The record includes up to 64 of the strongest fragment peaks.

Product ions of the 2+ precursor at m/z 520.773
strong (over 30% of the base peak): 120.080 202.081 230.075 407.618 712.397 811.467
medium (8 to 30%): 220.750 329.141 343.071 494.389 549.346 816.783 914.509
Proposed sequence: NDVYAALFK, 0.90
Matched intensity: 67%
Bond coverage: 3 of 8
Precursor neutral mass: 1039.531 Da
Order not fixed by the main ion series: N1-D2, A5-K9
Annotation: 120.080 [imm. F], 712.397 [y6], 230.075 [b2], 811.467 [y7], 202.081 [a2], 549.346 [y5], 329.141 [b3]

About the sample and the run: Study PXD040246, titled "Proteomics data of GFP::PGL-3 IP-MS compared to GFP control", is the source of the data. Sample organism: Caenorhabditis elegans. Immunoprecipitation-mass spectrometry was used to identify protein components of PGL granules in heat-stressed Caenorhabditis elegans embryos. GFP::PGL-3 was pulled down with GFP-Trap beads from extracts of embryos grown at 26 °C and compared with a GFP-only control pull-down. Enzyme used for proteolysis: trypsin. Spectra from Orbitrap Exploris 480, fragmentation method HCD.